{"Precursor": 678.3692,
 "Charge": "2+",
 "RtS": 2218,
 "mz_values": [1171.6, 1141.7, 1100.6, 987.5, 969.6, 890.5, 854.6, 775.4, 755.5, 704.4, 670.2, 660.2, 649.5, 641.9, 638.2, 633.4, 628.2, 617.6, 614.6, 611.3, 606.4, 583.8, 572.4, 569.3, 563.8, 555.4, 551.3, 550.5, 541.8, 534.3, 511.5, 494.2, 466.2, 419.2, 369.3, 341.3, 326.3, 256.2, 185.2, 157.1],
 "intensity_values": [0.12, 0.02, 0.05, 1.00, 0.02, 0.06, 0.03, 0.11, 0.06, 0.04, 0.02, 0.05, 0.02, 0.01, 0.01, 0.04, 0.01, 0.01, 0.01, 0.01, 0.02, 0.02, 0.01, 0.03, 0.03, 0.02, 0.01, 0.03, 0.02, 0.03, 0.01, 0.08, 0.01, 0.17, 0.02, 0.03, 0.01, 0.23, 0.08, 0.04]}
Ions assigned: 419.2 y3 | 534.3 y4 | 633.4 y5 | 704.4 y6 | 775.4 y7 | 890.5 y8 | 987.5 y9 | 494.2 y9^2 | 1100.6 y10 | 1171.6 y11 | 185.2 b2 | 256.2 b3 | 341.3 a4
Call: AIALPDAAVDPFR
Estimated probability: 0.99
Modifications: none; Formula: C62H98N16O18; Error: -0.5 ppm; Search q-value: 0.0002; Order not fixed by the main ion series: A1-I2, P11-R13

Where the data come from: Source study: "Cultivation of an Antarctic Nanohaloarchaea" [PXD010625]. Sample conditions: run type: fraction series; organism: Candidatus Nanohaloarchaeum antarcticus with Halorubrum lacusprofundi (enrichment co-culture); material: cells (whole cell protein extract); extract: SDS-PAGE gel slice, in-gel trypsin digest; fraction: gel slice 95-175 kDa. The digestion used trypsin. Data were collected on Orbitrap Fusion Lumos. The fragment scans are low resolution (about ±0.5 m/z).